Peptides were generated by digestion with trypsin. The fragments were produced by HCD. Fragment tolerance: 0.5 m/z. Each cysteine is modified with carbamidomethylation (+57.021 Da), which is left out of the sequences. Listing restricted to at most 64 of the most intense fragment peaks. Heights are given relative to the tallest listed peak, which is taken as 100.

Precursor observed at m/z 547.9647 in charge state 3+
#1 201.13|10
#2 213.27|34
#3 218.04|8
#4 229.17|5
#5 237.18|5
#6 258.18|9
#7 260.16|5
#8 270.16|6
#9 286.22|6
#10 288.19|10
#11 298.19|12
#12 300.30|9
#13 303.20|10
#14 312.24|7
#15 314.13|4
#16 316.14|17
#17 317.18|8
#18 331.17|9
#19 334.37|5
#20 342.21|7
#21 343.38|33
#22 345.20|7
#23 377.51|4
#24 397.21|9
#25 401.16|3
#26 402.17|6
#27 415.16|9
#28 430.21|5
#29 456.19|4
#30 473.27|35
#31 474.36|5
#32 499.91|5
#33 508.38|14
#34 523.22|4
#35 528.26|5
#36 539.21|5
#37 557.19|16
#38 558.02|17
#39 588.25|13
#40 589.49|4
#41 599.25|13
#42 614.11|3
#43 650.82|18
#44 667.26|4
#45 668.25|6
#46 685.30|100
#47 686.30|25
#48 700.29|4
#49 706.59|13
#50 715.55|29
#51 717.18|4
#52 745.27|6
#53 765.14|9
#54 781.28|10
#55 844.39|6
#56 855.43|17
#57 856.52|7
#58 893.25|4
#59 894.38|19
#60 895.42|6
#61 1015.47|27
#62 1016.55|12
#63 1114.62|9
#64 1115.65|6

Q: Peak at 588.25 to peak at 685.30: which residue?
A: The gap amounts to 97.05; the matching residue is proline (P) at residue mass 97.05.

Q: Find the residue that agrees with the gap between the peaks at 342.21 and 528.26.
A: Observed 186.05, residue mass 186.08, matched to tryptophan (W).

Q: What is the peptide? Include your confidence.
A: LVEWVCGIPDGLRK
Match confidence: 99%
Lower-ranked matches: none close

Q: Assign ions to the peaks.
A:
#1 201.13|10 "?"
#2 213.27|34 "b2"
#3 218.04|8 "?"
#4 229.17|5 "?"
#5 237.18|5 "y4^2"
#6 258.18|9 "?"
#7 260.16|5 "?"
#8 270.16|6 "?"
#9 286.22|6 "?"
#10 288.19|10 "?"
#11 298.19|12 "?"
#12 300.30|9 "?"
#13 303.20|10 "y2"
#14 312.24|7 "?"
#15 314.13|4 "?"
#16 316.14|17 "?"
#17 317.18|8 "?"
#18 331.17|9 "?"
#19 334.37|5 "?"
#20 342.21|7 "b3"
#21 343.38|33 "y6^2"
#22 345.20|7 "?"
#23 377.51|4 "?"
#24 397.21|9 "?"
#25 401.16|3 "?"
#26 402.17|6 "?"
#27 415.16|9 "?"
#28 430.21|5 "?"
#29 456.19|4 "y4-NH3"
#30 473.27|35 "y4"
#31 474.36|5 "y4 isotope"
#32 499.91|5 "?"
#33 508.38|14 "y9^2"
#34 523.22|4 "?"
#35 528.26|5 "b4"
#36 539.21|5 "?"
#37 557.19|16 "?"
#38 558.02|17 "y10^2"
#39 588.25|13 "y5"
#40 589.49|4 "?"
#41 599.25|13 "?"
#42 614.11|3 "?"
#43 650.82|18 "y11^2"
#44 667.26|4 "y6-H2O"
#45 668.25|6 "?"
#46 685.30|100 "y6"
#47 686.30|25 "y6 isotope"
#48 700.29|4 "?"
#49 706.59|13 "?"
#50 715.55|29 "y12^2"
#51 717.18|4 "?"
#52 745.27|6 "?"
#53 765.14|9 "y13^2"
#54 781.28|10 "?"
#55 844.39|6 "b7"
#56 855.43|17 "y8"
#57 856.52|7 "y8 isotope"
#58 893.25|4 "?"
#59 894.38|19 "?"
#60 895.42|6 "?"
#61 1015.47|27 "y9"
#62 1016.55|12 "y9 isotope"
#63 1114.62|9 "y10"
#64 1115.65|6 "y10 isotope"

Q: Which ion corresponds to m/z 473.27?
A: That's y4 at m/z 473.27, in other words the last 4 residues (GLRK), charge 1+.

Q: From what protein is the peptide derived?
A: Asparagine synthetase [glutamine-hydrolyzing] 2 (asnH, P42113), residues 492 to 505.

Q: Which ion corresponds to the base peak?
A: m/z 685.30 is identified as y6, representing the last 6 residues (PDGLRK), charge 1+.

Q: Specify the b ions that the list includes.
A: b2, b3, b4 and b7.